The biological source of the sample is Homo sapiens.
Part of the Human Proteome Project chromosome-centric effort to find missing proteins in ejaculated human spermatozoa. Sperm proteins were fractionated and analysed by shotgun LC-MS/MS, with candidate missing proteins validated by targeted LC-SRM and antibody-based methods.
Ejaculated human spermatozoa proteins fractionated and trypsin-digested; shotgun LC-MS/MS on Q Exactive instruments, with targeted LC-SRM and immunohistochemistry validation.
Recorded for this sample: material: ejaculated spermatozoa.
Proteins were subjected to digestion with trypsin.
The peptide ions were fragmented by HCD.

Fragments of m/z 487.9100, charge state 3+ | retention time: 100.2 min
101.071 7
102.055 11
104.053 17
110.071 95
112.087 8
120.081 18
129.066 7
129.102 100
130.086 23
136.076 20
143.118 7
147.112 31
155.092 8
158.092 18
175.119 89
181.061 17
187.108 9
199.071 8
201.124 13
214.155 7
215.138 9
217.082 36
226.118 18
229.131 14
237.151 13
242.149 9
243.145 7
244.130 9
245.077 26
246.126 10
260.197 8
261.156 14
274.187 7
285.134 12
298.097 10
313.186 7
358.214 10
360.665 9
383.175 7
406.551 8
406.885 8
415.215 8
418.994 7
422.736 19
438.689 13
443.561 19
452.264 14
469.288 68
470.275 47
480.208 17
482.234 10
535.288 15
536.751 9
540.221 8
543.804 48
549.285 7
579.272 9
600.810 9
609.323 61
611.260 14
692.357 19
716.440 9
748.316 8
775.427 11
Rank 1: DEMNKEIEAARR
Confidence: confident, 99%
Mass error: +2.7 ppm | Cleavages seen: 6 of 11 | Protein match: Outer dense fiber protein 2 (ODF2, Q5BJF6) | Position in protein: 576-587 | Residues the ladder does not order: D1-E2, N4-K5, I7-E8, A9-R11
Assigned peaks: [(175.119, "y1"), (237.151, "y4++"), (358.214, "y6++"), (422.736, "y7++"), (543.804, "y9++"), (609.323, "y10++"), (406.551, "y10+++"), (245.077, "b2"), (158.092, "y1-NH3"), (535.288, "y9-NH3++"), (600.810, "y10-NH3++"), (217.082, "a2"), (482.234, "prec-NH3+++"), (102.055, "E immonium"), (104.053, "M immonium"), (112.087, "R-NH3 immonium"), (406.885, "y10+++ isotope")]